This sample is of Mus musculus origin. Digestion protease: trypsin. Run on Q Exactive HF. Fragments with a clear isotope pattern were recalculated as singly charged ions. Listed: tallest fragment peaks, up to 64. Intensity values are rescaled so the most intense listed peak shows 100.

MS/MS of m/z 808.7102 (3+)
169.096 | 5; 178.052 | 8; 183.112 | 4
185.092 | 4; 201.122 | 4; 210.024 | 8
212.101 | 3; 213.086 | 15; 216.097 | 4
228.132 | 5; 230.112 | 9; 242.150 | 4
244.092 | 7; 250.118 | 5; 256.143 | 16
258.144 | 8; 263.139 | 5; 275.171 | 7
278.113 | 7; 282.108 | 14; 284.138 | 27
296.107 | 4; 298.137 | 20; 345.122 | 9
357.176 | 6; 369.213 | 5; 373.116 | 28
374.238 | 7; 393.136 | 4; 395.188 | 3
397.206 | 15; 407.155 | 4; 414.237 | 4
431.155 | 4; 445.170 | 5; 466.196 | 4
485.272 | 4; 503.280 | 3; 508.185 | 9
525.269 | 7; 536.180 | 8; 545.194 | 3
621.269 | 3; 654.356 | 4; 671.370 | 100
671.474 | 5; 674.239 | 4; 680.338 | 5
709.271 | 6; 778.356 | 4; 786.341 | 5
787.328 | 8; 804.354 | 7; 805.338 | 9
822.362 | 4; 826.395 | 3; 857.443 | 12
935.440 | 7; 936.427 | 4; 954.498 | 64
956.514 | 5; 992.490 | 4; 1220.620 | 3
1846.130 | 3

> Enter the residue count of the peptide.
Length: 20 residues.

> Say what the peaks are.
mz,ion
275.17,y2 +QK
374.24,y3 +V
503.28,y4 +E
671.37,y6 +PA
857.44,y7 +W
954.50,y8 +P
466.20,b4
709.27,b6 +DQ
822.36,b7 +I
935.44,b8 +L
258.14,y2-NH3
485.27,y4-H2O
804.35,b7-H2O
805.34,b7-NH3
169.10,int(PA)
185.09,int(PD-CO)
213.09,int(PD)
216.10,int(TN)
228.13,int(VQ)
242.15,int(QI)
244.09,int(DQ)
250.12,int(NY-CO)
256.14,int(PW-CO)
278.11,int(NY)
284.14,int(PW)
298.14,int(PAE)
357.18,int(DQI)
373.12,int(PDC(+57.02))
393.14,int(NYD)
397.21,int(PAEV)
407.16,int(YDQ)
536.18,int(PDC(+57.02)Y)
680.34,int(PWPAEV)

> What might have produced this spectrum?
STNYDQILPDC(+57.02)YPWPAEVQK
Confidence in the match: 0.99

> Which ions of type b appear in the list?
b4, b6, b7 and b8.

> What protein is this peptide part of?
NADP-dependent malic enzyme (Me1, P06801), residues 546 to 565.

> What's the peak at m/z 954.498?
mz=954.498; ion=y8; description=the last 8 residues (PWPAEVQK), charge 1+